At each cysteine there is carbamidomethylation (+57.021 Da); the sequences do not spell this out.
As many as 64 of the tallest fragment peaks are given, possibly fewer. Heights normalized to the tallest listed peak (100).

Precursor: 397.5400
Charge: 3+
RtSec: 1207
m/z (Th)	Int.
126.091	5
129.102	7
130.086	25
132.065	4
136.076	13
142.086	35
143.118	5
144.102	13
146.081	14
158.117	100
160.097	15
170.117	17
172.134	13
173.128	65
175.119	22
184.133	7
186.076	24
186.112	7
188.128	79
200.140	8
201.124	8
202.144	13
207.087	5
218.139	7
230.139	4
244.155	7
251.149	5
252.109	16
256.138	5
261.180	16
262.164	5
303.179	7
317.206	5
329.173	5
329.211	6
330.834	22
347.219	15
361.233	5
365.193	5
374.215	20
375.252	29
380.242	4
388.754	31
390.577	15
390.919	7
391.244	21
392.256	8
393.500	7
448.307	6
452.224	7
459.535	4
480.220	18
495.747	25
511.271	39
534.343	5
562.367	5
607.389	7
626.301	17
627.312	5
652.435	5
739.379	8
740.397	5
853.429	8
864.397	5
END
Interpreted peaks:
y1 +R: 175.119
y2 +Q: 303.179
y3 +A: 374.215
y4 +H: 511.271
y4++: 256.138
y5 +D: 626.301
y6 +I: 739.379
y7 +N: 853.429
y8++ +H: 495.747
y8+++: 330.834
b2 +SI: 201.124
b4 +HN: 452.224
a2: 173.128
int IHN: 365.193
int HNID: 480.220
Candidates: {"SIHNIDHAQR": 0.90}
Molecular formula: C49H79N19O16; Calculated monoisotopic mass: 1189.5952 Da; Precursor mass error: +2.5 ppm; Matched intensity: 29%; Backbone bonds with an ion: 8 of 9

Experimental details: In terms of species, the sample is from Homo sapiens. Experimental condition: run type: fraction series; strain: HEK293; material: cells; dose: 250 µg peptide; fraction: 06. Fragmentation = HCD.